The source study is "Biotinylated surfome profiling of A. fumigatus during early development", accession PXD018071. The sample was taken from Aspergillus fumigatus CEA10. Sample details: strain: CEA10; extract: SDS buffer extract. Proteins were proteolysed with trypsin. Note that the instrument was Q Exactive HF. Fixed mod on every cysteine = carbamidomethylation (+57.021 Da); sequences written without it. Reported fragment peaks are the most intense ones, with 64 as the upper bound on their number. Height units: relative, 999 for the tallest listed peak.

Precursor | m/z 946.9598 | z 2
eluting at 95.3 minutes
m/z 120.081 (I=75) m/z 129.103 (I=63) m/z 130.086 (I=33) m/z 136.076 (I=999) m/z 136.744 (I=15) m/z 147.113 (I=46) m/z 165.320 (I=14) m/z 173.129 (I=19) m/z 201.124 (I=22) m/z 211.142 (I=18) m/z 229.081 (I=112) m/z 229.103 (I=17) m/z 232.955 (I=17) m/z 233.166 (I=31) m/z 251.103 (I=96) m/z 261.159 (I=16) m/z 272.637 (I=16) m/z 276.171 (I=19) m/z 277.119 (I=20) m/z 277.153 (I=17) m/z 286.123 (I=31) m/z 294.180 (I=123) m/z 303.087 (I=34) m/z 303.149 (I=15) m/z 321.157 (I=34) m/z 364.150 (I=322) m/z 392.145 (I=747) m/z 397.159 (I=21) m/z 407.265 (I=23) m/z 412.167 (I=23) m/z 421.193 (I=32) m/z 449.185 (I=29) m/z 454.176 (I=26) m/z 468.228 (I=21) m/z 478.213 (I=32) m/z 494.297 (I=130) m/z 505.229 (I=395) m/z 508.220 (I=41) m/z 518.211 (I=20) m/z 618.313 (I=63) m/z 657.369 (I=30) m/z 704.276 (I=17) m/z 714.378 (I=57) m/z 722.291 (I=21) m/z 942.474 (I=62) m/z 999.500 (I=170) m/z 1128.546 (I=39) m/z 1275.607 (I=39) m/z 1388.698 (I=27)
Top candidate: [Acetyl]-ADYLLFEGPMGYSIFK
Reliability: confident
PTMs: acetylation on the N-terminus
Molecular formula: C91H129N17O25S
Monoisotopic mass: 1891.9066 Da
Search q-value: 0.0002
Observed mass: 1891.905 Da
Residues whose order the peaks leave open: A1-D2, P9-M10
Identified fragments:
m/z 120.081 (I=75)[immonium F] m/z 129.103 (I=63)[y1-H2O] m/z 130.086 (I=33)[y1-NH3] m/z 136.076 (I=999)[immonium Y] m/z 136.744 (I=15)[?] m/z 147.113 (I=46)[y1] m/z 165.320 (I=14)[?] m/z 173.129 (I=19)[internal SI-CO] m/z 201.124 (I=22)[internal SI] m/z 211.142 (I=18)[?] m/z 229.081 (I=112)[b2] m/z 229.103 (I=17)[?] m/z 232.955 (I=17)[?] m/z 233.166 (I=31)[internal LF-CO] m/z 251.103 (I=96)[internal YS] m/z 261.159 (I=16)[internal LF] m/z 272.637 (I=16)[?] m/z 276.171 (I=19)[y2-H2O] m/z 277.119 (I=20)[internal FE] m/z 277.153 (I=17)[y2-NH3] m/z 286.123 (I=31)[internal GPM] m/z 294.180 (I=123)[y2] m/z 303.087 (I=34)[?] m/z 303.149 (I=15)[?] m/z 321.157 (I=34)[?] m/z 364.150 (I=322)[a3] m/z 392.145 (I=747)[b3] m/z 397.159 (I=21)[?] m/z 407.265 (I=23)[y3] m/z 412.167 (I=23)[?] m/z 421.193 (I=32)[?] m/z 449.185 (I=29)[internal PMGY] m/z 454.176 (I=26)[?] m/z 468.228 (I=21)[?] m/z 478.213 (I=32)[?] m/z 494.297 (I=130)[y4] m/z 505.229 (I=395)[b4] m/z 508.220 (I=41)[?] m/z 518.211 (I=20)[?] m/z 618.313 (I=63)[b5] m/z 657.369 (I=30)[y5] m/z 704.276 (I=17)[?] m/z 714.378 (I=57)[y6] m/z 722.291 (I=21)[?] m/z 942.474 (I=62)[y8] m/z 999.500 (I=170)[y9] m/z 1128.546 (I=39)[y10] m/z 1275.607 (I=39)[y11] m/z 1388.698 (I=27)[y12]